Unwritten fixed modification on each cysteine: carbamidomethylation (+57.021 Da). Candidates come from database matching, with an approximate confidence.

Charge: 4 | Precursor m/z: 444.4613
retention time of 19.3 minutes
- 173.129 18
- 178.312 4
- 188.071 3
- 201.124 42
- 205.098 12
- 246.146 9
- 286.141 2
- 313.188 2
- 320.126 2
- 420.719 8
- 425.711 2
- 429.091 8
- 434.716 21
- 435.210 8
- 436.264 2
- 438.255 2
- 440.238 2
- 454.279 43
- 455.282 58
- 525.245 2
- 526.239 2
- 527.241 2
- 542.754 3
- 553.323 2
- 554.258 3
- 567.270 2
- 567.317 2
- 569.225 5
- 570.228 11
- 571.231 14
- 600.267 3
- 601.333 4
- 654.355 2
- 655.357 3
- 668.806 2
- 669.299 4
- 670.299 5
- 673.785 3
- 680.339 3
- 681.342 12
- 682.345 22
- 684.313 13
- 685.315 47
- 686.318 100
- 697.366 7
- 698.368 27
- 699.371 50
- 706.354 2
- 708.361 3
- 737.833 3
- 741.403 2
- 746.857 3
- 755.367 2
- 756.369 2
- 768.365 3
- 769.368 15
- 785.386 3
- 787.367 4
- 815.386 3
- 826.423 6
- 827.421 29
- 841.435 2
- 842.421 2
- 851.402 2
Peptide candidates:
  EHRLECGANDM[Oxidation]KVSL (confidence 0.90)
PTMs: oxidation on M11
Elemental formula: C71H119N23O26S2
Precursor mass error: +1.3 ppm
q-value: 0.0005
Protein match: Uromodulin (UMOD, P07911)
Ions assigned: y6 708.361, z12++ 668.806, z13++ 746.857, z14++ 815.386, c3 440.238, c4 553.323, c9++ 542.754, c10++ 600.267, c11++ 673.785, c12++ 737.833, c13++ 787.367, c13+++ 525.245, c14+++ 554.258, y2-H2O 201.124

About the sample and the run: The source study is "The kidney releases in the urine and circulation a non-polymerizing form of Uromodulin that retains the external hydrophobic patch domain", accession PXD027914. The sample comes from Homo sapiens. Experimental condition: method: Orbitrap Fusion Lumos, chymotrypsin digest, EThcD. Protease used: chymotrypsin. For these spectra the fragmentation method was EThcD.